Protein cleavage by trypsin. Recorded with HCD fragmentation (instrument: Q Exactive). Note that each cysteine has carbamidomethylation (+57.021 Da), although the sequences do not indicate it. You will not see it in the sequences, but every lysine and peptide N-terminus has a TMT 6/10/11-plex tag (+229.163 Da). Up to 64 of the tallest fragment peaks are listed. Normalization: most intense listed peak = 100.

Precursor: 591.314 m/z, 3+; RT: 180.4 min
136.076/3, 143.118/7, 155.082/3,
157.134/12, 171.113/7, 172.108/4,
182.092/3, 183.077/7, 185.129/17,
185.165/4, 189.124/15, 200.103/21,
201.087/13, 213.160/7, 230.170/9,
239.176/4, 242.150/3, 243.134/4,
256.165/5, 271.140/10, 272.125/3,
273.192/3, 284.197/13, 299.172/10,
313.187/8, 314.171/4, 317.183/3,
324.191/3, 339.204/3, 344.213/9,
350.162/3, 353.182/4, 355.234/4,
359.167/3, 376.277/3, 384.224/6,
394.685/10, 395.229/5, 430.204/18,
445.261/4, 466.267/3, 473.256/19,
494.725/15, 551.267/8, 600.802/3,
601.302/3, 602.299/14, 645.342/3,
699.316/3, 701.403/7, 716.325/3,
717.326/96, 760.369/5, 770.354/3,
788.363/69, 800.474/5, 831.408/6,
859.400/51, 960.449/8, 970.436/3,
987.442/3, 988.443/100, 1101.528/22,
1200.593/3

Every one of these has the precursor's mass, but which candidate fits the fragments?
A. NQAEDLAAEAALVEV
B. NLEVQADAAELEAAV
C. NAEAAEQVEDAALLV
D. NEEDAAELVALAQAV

Which one? D, NEEDAAELVALAQAV.

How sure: almost certain, 99%
Fragment annotation: 988.443 = b7; 717.326 = b4; 788.363 = b5; 859.400 = b6; 1101.528 = b8; 200.103 = internal AQ; 473.256 = b2; 185.129 = internal AL; 189.124 = y2; 602.299 = b3; 201.087 = internal AE; 284.197 = internal LVA; 157.134 = internal AL-28; 299.172 = y3-18; 271.140 = internal AQA; 344.213 = b1; 230.170 = intact tag; 960.449 = a7; 313.187 = internal LAQ; 213.160 = internal LV; 183.077 = internal AE-18; 171.113 = y2-18; 831.408 = a6; 384.224 = internal ALAQ; 256.165 = internal ALA; 760.369 = a5; 243.134 = internal EL; 314.171 = internal AEL; 355.234 = internal VALA; 172.108 = internal AQ-28; 185.165 = internal LV-28; 445.261 = a2; 1200.593 = b9; 770.354 = b5-18; 970.436 = b7-18; 272.125 = internal AAE; 317.183 = y3; 699.316 = b4-18